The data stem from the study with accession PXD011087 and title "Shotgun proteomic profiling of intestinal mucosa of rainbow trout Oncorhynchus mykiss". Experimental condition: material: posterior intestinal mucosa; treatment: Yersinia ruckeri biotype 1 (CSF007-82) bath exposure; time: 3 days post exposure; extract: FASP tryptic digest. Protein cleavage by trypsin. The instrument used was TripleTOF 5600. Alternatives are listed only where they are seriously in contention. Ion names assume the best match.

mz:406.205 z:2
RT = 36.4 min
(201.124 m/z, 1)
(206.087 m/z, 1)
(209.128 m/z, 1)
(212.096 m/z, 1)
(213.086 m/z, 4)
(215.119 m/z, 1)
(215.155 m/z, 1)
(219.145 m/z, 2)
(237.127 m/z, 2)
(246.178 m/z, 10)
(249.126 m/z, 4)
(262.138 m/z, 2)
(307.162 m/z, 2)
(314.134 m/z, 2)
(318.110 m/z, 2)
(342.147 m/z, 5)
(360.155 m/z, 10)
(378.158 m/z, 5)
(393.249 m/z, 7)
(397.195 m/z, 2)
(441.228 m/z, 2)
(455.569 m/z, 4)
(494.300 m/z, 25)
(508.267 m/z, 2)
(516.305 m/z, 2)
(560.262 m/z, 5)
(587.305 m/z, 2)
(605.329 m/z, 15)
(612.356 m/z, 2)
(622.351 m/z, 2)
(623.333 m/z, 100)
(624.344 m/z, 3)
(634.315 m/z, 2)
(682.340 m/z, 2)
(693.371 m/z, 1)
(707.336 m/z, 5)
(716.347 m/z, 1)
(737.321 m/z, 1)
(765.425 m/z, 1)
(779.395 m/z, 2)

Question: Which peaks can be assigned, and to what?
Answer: 246.178 = y(2) +VK | 393.249 = y(3) +F | 494.300 = y(4) +T | 623.333 = y(5) +E | 318.110 = b(3) +GME | 605.329 = y(5)-H2O | 397.195 = p-H2O²⁺

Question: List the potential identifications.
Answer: {"GMETFVK": 0.99}

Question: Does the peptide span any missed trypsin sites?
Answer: No site was missed.

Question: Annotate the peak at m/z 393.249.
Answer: The ion y(3) gives the peak at m/z 393.249; it corresponds to the last 3 residues (FVK), charge 1+.

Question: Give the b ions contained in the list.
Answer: b3.